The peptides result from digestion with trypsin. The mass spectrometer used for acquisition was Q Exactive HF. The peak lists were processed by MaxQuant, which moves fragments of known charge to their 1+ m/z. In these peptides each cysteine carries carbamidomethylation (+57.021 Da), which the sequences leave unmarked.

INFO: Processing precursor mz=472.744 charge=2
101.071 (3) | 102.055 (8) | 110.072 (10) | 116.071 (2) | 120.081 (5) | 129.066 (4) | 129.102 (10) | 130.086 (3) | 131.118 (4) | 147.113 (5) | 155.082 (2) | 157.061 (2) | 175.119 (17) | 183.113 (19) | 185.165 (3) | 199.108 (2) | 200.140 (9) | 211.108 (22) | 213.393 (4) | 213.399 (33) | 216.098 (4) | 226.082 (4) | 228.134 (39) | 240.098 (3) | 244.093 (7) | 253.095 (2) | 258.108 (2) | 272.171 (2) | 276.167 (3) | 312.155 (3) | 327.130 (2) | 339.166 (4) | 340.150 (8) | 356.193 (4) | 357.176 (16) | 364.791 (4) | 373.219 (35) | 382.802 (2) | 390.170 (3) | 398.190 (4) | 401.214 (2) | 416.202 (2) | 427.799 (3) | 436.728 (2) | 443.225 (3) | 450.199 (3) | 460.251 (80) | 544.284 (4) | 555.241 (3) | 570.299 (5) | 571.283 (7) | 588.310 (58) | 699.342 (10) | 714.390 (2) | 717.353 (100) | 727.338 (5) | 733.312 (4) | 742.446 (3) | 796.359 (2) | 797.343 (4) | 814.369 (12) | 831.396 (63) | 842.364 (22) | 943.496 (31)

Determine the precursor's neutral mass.
Computed: 943.473 Da. Method: (m/z − 1.00728) × 2.

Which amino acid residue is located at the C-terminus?
Arginine (R)

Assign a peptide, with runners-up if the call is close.
#1 LNEQSPTR (secure, 99%)

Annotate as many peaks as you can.
175.119 -> y1; 276.167 -> y2; 373.219 -> y3; 460.251 -> y4; 588.310 -> y5; 717.353 -> y6; 831.396 -> y7; 416.202 -> y7++; 228.134 -> b2; 357.176 -> b3; 356.193 -> y3-NH3; 443.225 -> y4-NH3; 570.299 -> y5-H2O; 571.283 -> y5-NH3; 699.342 -> y6-H2O; 814.369 -> y7-NH3; 211.108 -> b2-NH3; 339.166 -> b3-H2O; 340.150 -> b3-NH3; 555.241 -> b5-NH3; 200.140 -> a2; 199.108 -> internal-PT; 216.098 -> internal-QS; 226.082 -> internal-NE-H2O; 240.098 -> internal-EQ-H2O; 244.093 -> internal-NE; 258.108 -> internal-EQ; 101.071 -> immonium Q; 102.055 -> immonium E

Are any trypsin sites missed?
Zero missed sites.

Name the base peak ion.
Identity of m/z 717.353: y6 - the last 6 residues (EQSPTR), charge 1+.